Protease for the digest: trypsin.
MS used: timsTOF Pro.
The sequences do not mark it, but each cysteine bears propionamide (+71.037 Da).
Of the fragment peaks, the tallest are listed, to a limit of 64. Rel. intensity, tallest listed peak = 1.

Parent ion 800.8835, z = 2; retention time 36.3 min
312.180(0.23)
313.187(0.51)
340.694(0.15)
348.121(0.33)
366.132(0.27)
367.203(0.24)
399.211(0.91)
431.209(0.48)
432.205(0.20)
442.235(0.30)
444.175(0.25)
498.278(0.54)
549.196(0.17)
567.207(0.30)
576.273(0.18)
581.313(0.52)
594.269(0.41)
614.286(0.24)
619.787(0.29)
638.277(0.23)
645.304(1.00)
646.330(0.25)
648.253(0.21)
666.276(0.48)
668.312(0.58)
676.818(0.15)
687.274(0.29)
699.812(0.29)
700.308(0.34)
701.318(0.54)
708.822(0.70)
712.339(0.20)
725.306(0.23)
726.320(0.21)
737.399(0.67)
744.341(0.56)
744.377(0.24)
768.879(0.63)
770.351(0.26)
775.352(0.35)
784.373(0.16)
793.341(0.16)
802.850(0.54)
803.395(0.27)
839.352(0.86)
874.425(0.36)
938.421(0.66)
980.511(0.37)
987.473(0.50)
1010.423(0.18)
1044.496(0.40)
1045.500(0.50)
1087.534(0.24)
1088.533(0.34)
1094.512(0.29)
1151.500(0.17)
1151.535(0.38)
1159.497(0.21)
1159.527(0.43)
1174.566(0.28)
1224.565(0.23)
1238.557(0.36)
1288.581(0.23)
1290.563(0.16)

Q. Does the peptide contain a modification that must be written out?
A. Affirmative: deamidation on N5 and oxidation on M10.

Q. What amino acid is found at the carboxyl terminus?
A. R, arginine.

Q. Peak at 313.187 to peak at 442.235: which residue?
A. Observed difference: 129.048. Matching residue: glutamate (E). Residue mass: 129.043.

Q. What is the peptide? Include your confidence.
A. LAQEN[Deamidated]GWGVM[Oxidation]VSHR, 95%

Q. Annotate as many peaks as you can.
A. [(645.304, "y5+"), (399.211, "y3+"), (839.352, "b8-H2O+"), (708.822, "y12++"), (938.421, "b9-H2O+"), (768.879, "p-CH4SO++"), (744.341, "y13++"), (498.278, "y4+"), (581.313, "y5-CH4SO+"), (313.187, "b3+"), (1045.500, "y9+ isotope"), (987.473, "y8+"), (1159.527, "y10+"), (1044.496, "y9+"), (980.511, "y9-CH4SO+"), (700.308, "y12-NH3++"), (442.235, "b4+"), (699.812, "y12-H2O++"), (444.175, "int. AQEN[Deamidated]"), (614.286, "b6+"), (744.377, "y6+"), (312.180, "y2+"), (1288.581, "y11+"), (712.339, "y13-CH4SO++"), (784.373, "y7-NH3+"), (676.818, "y12-CH4SO++")]

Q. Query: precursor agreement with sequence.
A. Referenced to the computed m/z of 800.8805, the error is +3.8 ppm.

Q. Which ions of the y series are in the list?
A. y2, y3, y4, y5, y6, y8, y9, y10, y11, y12 and y13.